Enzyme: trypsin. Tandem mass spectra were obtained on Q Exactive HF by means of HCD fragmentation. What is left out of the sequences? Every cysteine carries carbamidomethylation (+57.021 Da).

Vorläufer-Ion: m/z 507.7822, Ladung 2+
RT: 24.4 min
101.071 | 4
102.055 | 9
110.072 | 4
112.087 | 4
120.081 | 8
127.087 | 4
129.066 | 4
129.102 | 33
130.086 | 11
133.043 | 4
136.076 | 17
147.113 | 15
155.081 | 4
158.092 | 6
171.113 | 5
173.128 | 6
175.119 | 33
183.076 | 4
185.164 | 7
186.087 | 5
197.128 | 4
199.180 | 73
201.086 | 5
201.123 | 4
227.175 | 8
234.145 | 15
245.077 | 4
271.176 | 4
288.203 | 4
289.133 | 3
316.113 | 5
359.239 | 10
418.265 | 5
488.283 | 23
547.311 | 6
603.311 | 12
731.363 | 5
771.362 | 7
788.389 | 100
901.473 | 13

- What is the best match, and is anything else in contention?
  LIGQDEAIR - 0.99

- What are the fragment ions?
  788.389 y7+
199.180 a2+
175.119 y1+
488.283 y4+
901.473 y8+
603.311 y5+
359.239 y3+
102.055 imm. E
227.175 b2+
771.362 y7-NH3+
158.092 y1-NH3+
201.086 int EA
171.113 int IG
731.363 y6+
316.113 int DEA
186.087 int GQ
271.176 y2-NH3+
101.071 imm. Q
183.076 int EA-H2O
288.203 y2+
245.077 int DE
112.087 imm. R-NH3